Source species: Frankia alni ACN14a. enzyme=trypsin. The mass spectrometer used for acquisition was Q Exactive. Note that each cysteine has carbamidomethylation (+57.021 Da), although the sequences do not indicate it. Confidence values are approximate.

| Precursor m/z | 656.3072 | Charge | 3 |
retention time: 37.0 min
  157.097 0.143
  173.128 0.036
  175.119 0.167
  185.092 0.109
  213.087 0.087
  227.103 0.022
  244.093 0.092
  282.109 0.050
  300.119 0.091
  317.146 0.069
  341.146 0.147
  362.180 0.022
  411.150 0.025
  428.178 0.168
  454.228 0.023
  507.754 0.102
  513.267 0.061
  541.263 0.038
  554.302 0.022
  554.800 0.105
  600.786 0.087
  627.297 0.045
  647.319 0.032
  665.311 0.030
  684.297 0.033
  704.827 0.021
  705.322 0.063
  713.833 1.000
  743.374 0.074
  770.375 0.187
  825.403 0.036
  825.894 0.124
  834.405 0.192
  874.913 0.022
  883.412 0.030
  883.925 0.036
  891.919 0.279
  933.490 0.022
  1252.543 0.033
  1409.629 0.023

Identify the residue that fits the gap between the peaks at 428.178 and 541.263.
Here the gap is 113.085, a match for leucine or isoleucine (L/I) with its residue mass of 113.084.

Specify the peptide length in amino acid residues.
Peptide length = 16 residues.

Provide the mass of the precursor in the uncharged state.
From (m/z − 1.00728) × 3 we get 1965.900 Da.

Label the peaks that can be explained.
y1 +R = 175.119, y5 = 743.374, y7++ +RD = 507.754, y9++ +AD = 600.786, y10++ +E = 665.311, y11++ +P = 713.833, y12++ +I = 770.375, y13++ +Q = 834.405, y14++ +D = 891.919, y15+++ +P = 627.297, b2 +SP = 185.092, b3 +D = 300.119, b4 +Q = 428.178, b5 +I = 541.263, y11-NH3 = 1409.629, y11-H2O++ = 704.827, y11-NH3++ = 705.322, y13-H2O++ = 825.403, y13-NH3++ = 825.894, y14-NH3++ = 883.412, b3-H2O = 282.109, b4-NH3 = 411.150, a2 = 157.097, a5 = 513.267, internal PD = 213.087, internal PE = 227.103, internal DQ = 244.093, internal PDQ = 341.146, internal PDQI = 454.228, internal PEADRD = 684.297

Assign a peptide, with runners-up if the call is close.
SPDQIPEADRDYYLER (confidence 99%)